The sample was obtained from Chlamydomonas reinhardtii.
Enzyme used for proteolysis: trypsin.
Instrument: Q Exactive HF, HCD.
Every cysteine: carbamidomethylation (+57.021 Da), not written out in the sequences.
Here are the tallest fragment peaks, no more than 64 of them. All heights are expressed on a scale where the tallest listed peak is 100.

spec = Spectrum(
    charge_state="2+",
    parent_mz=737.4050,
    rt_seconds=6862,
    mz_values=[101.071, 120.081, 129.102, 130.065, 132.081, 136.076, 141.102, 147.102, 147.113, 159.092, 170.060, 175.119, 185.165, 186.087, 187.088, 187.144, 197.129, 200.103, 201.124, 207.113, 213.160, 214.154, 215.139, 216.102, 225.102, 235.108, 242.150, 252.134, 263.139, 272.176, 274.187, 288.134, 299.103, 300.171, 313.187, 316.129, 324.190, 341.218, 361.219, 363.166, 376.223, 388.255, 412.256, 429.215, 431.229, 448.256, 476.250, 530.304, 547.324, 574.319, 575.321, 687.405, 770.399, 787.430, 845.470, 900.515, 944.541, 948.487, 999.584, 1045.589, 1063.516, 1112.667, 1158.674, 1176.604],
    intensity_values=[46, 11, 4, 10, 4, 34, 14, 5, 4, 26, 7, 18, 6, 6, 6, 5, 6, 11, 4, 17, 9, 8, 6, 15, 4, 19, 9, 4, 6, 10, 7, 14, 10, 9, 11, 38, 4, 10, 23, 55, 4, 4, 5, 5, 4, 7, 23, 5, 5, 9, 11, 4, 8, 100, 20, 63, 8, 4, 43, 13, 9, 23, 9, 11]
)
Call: WEITVGTLGEQLK (99%)
Mods: none
Formula: C67H108N16O21
Monoisotopic mass: 1472.7875 Da
Intensity explained: 22%
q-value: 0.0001
Identified fragments:
147.113: y1
388.255: y3
574.319: y5
687.405: y6
845.470: y8
944.541: y9
1045.589: y10
1158.674: y11
316.129: b2
429.215: b3
129.102: y1-H2O
288.134: a2
101.071: Q immonium
159.092: W immonium